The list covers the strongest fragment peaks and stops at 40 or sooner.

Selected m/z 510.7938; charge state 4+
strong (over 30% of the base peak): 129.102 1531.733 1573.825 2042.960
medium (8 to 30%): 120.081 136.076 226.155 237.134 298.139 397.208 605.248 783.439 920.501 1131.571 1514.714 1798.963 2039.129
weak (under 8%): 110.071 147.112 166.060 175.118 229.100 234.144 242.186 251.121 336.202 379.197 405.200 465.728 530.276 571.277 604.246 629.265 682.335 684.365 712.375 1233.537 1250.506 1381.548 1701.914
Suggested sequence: LKPKPIDVQVITHHMQR
Certainty: 0.90
Mods: none
Chemical formula: C91H154N28O23S
Explained intensity: 28%
From protein: Actin-related protein 3 (ACTR3, P61158)
Location: 358-374
Observed mass: 2039.146 Da
Residues the ladder does not order: L1-K2, P5-I6, D7-I11, T12-H13, H14-Q16
Marked peaks:
immonium H: 110.071
y1+: 175.118
b2+: 242.186
y6++: 405.200
y4+: 571.277
y11++: 682.335
y9-H2O+: 1131.571
y13+: 1573.825
y14+: 1701.914
y15+: 1798.963

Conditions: The biological material was derived from Homo sapiens. Conditions of this sample: strain: HCT116; material: cells; treatment: DSP crosslinking; extract: immunoprecipitation, on-bead tryptic digest. Protease: trypsin. The mass spectrometer used for acquisition was Q Exactive Plus. These are deconvoluted peaks, so an ion of higher charge, the precursor included, can appear at its 1+ m/z.